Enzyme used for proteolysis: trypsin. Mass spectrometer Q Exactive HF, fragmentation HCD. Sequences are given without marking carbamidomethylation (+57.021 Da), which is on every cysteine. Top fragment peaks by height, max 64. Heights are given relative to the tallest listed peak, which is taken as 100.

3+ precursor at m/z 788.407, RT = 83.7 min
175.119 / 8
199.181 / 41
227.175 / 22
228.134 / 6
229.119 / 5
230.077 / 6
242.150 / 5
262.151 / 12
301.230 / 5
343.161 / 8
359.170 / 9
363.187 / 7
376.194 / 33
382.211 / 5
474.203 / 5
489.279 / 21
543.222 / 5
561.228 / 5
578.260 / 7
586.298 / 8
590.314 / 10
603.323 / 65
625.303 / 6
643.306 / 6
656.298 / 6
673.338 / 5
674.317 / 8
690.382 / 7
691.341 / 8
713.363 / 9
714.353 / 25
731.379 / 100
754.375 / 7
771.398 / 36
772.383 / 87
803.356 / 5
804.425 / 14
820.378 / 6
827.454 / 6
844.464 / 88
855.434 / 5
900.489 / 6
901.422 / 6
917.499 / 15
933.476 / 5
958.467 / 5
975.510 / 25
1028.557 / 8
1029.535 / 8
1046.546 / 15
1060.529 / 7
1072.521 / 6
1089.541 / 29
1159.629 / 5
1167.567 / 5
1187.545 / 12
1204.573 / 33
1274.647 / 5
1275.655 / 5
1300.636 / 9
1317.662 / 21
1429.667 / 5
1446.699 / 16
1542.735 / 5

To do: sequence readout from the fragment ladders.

Precursor (3+) at m/z 788.407: neutral mass 2362.199 Da.

Start at 19.018 (water plus a proton) and follow the y series from the C-terminus:
y1 175.119: +156.101 = R
y2 262.151: +87.032 = S
y3 376.194: +114.043 = N
y4 489.279: +113.085 = L/I
y5 603.323: +114.044 = N
y6 731.379: +128.056 = Q
y7 844.464: +113.085 = L/I
y8 975.510: +131.046 = M
y9 1089.541: +114.031 = N
y10 1204.573: +115.032 = D
y11 1317.662: +113.089 = L/I
y12 1446.699: +129.037 = E
From: last y ion; to: whole peptide (MH+); difference: 916.51 = a stretch of undetermined residues

b ladder (N-terminus first), start = proton (1.007):
b2 227.175: +226.168 = a mass that would fit L/I + L/I
b 690.382: +463.207 = a stretch of undetermined residues
b 804.425: +114.043 = N
b 917.499: +113.074 = L/I
b 1046.546: +129.047 = E
b 1159.629: +113.083 = L/I
b 1274.647: +115.018 = D

Together the steps give (226.168 Da)(463.207 Da)NLELDNMLQNLNSR, with each open stretch written as its mass. Mass does not tell L from I, so L stands for either.

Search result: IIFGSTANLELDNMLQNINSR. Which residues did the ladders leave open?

Gap 226.168 -> II (226.168)
Gap 463.207 -> FGSTA (463.207)
Peptide mass: 2362.195 Da (calculated).

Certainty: 99%
Peak annotations: 731.379 = y6 | 844.464 = y7 | 603.323 = y5 | 199.181 = a2 | 771.398 = y13-H2O(2+) | 376.194 = y3 | 1204.573 = y10 | 1089.541 = y9 | 975.510 = y8 | 714.353 = y6-NH3 | 227.175 = b2 | 489.279 = y4 | 1317.662 = y11 | 1446.699 = y12 | 1046.546 = b10 | 917.499 = b9 | 804.425 = b8 | 1187.545 = y10-NH3 | 262.151 = y2 | 359.170 = y3-NH3 | 1300.636 = y11-NH3 | 713.363 = y6-H2O | 586.298 = y5-NH3 | 343.161 = LDN internal | 175.119 = y1 | 1029.535 = b10-NH3 | 690.382 = b7 | 230.077 = DN internal | 1072.521 = y9-NH3 | 228.134 = NL internal | 900.489 = b9-NH3 | 1429.667 = y12-NH3 | 1159.629 = b11 | 474.203 = LDNM internal | 1275.655 = b12 M+1 | 1274.647 = b12 | 958.467 = y8-NH3 | 242.150 = LQ internal | 229.119 = LD internal